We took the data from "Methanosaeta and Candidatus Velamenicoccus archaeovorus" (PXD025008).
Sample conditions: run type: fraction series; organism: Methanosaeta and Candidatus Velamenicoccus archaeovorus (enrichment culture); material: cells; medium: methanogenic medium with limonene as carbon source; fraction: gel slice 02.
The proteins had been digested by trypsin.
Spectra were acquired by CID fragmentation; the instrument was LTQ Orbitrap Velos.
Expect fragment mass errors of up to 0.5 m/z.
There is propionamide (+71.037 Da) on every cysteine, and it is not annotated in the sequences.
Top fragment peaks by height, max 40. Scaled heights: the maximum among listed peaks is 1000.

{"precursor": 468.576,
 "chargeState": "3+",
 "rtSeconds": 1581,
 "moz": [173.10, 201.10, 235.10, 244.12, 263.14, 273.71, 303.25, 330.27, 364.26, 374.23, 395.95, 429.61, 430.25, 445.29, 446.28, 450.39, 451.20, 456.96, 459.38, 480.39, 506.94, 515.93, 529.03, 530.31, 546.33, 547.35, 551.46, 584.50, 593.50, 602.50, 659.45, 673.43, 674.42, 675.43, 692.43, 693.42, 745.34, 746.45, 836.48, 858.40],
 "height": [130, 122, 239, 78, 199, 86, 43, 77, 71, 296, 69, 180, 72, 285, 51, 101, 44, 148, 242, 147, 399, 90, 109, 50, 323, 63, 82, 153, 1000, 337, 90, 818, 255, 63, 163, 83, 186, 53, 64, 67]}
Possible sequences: {"TVEEASQLTAAQR": "99%"}
Mods: none; Molecular formula: C57H98N18O23; Calculated mass: 1402.7052 Da; Backbone bonds with an ion: 8 of 12; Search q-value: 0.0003; Neutral mass: 1402.706 Da; Stretches of unproven order: T1-V2, S6-Q7, Q12-R13
What each peak is: 593.50 y11-H2O^2 | 506.94 b10-H2O^2 | 602.50 y11^2 | 546.33 y5 | 374.23 y3 | 445.29 y4 | 459.38 b4 | 745.34 b7 | 480.39 b9^2 | 173.10 a2 | 201.10 b2 | 529.03 y10-H2O^2 | 515.93 b10^2 | 659.45 y6 | 273.71 y5^2 | 551.46 b11^2 | 364.26 b7-H2O^2 | 858.40 b8 | 547.35 y5 isotope | 746.45 b7 isotope | 446.28 y4 isotope | 530.31 b5 | 303.25 y2